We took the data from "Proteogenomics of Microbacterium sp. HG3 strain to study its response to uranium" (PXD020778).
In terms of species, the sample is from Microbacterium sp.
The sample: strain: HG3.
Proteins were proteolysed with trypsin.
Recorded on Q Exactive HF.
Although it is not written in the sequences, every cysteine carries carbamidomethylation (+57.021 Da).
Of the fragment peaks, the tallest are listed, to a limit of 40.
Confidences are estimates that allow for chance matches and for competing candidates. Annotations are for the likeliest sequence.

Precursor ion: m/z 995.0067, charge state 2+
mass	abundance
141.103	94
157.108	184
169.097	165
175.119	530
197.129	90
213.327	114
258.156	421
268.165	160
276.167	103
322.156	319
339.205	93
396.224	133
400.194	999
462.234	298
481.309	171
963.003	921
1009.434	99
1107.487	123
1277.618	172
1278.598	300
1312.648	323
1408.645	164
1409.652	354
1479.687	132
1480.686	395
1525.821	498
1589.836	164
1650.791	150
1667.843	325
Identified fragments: 157.108 -> y1-18 | 175.119 -> y1 | 258.156 -> y2-64 | 322.156 -> y2 | 400.194 -> b3 | 963.003 -> precursor-64^2 | 1312.648 -> b12 | 1525.821 -> y14-64 | 1589.836 -> y14 | 1667.843 -> b15
Sequence: RQDGLTGENLVELLEM(+15.99)R
Posterior probability: 90%
Mods: oxidation on M16
Theoretical neutral mass: 1987.9997 Da
Precursor mass error: -0.4 ppm
Bond coverage: 4 of 16
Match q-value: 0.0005